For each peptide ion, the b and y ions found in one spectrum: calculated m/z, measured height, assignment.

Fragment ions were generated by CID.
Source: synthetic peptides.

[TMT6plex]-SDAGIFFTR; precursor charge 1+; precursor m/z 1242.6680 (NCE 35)
432.229 40 b2
503.266 20 b3
560.288 60 b4
570.303 20 y4
673.372 110 b5
740.409 20 y6
811.446 999 y7
820.440 130 b6
926.473 50 y8
967.509 130 b7
1068.556 120 b8

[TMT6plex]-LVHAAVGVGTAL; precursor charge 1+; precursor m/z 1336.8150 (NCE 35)
442.323 130 b2
579.382 310 b3
650.419 460 b4
721.456 639 b5
820.524 879 b6
877.546 589 b7
895.500 150 y10
976.614 999 b8
994.568 90 y11
1033.636 270 b9
1134.683 270 b10
1205.720 509 b11

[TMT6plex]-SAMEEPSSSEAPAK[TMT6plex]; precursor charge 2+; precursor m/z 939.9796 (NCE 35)
317.202 50 b1
376.276 160 y1
388.239 110 b2
447.313 30 y2
519.280 140 b3
544.366 529 y3
615.403 330 y4
616.322 50 y10++
648.322 400 b4
744.445 60 y5
777.365 899 b5
831.477 100 y6
874.418 50 b6
918.509 90 y7
961.450 50 b7
1005.541 40 y8
1048.482 50 b8
1102.594 999 y9
1135.514 60 b9
1231.637 210 y10
1264.557 340 b10
1335.594 400 b11
1360.679 100 y11
1432.646 10 b12
1491.720 80 y12
1503.683 80 b13
1562.757 50 y13

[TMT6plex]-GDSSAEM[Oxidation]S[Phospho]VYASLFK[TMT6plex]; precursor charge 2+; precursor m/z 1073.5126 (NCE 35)
376.276 690 y1
402.219 412 b2
489.251 226 b3
523.344 237 y2
528.818 41 y7++
576.283 154 b4
612.317 51 y8++
636.428 185 y3
647.320 144 b5
685.835 103 y9++
723.460 330 y4
750.356 72 y10++
776.362 422 b6
785.875 154 y11++
794.497 381 y5
829.391 185 y12++
872.907 175 y13++
923.398 278 b7
930.420 226 y14++
957.561 999 y6
1056.629 556 y7
1090.396 103 b8
1189.465 62 b9
1223.627 216 y8
1352.528 175 b10
1370.663 154 y9
1423.565 144 b11
1499.705 62 y10
1510.597 41 b12
1570.743 51 y11
1623.681 21 b13
1657.775 72 y12
1744.807 154 y13
1770.750 185 b14
1859.834 21 y14

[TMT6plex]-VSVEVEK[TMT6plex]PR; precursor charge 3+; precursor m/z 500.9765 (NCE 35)
175.119 90 y1
272.172 120 y2
315.218 440 y3++
329.239 80 b1
379.740 20 y4++
416.271 50 b2
429.274 999 y5++
493.795 20 y6++
515.339 90 b3
543.329 30 y7++
586.845 230 y8++
615.379 829 b7++
629.430 20 y3
644.382 579 b4
663.905 120 b8++
743.450 50 b5
758.472 30 y4
857.541 10 y5
872.493 210 b6